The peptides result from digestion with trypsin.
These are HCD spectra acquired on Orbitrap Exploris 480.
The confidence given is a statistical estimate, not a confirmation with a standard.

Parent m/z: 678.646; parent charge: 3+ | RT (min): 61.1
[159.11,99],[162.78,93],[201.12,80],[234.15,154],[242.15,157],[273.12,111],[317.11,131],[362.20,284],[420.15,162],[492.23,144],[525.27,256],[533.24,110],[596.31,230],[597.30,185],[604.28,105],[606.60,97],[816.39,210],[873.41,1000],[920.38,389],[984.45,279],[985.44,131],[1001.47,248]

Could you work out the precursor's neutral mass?
2032.916 Da, the result of (m/z minus 1.00728) times 3.

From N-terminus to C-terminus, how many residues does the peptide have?
A total of 21 residues.

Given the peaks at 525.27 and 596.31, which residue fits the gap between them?
The gap equals 71.04 and corresponds to alanine (A), which has a residue mass of 71.04.

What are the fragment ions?
y2+: 234.15
y4+: 362.20
y5+: 525.27
y6+: 596.31
y8+: 816.39
y9+: 873.41
y10+: 1001.47
b3+: 273.12
b4+: 420.15
b5+: 533.24
b6+: 604.28
b10+: 920.38
y10-NH3+: 984.45
y10-H2O++: 492.23
b7-CH4SO+: 597.30
LQ internal: 242.15
GGSD internal: 317.11

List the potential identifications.
SQGM[Oxidation]LAGGSDLQGGYAYGASK
Match confidence: 99%

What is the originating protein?
UBA domain-containing protein (RvY_13575-1, A0A1D1VND8, Ramazzottius varieornatus), residues 921 to 941; the same sequence is also encoded elsewhere (other genes: 1).